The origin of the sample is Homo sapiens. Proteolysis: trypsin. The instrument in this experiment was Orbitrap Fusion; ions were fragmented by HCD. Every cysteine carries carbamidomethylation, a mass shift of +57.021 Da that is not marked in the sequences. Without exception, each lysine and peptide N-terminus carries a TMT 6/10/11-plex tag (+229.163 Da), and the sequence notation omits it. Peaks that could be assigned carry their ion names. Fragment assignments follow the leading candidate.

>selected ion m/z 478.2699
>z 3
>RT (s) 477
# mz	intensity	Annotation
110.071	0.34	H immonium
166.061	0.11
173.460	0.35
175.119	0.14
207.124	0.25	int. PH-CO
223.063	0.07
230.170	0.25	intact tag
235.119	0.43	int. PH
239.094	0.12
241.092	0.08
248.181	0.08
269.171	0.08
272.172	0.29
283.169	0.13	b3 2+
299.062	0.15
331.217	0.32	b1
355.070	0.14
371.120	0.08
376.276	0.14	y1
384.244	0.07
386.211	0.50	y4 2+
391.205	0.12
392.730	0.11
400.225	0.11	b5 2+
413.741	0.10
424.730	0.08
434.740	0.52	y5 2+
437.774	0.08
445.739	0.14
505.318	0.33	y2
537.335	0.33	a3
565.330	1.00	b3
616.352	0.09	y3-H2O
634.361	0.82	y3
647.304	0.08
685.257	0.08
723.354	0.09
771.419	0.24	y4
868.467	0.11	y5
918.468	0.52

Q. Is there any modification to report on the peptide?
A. The answer is no.

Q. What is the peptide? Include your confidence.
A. TPHPHEEK 99%

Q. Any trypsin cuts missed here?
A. Zero.

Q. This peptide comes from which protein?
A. POC1 centriolar protein homolog B (POC1B, Q8TC44), residues 332 to 339.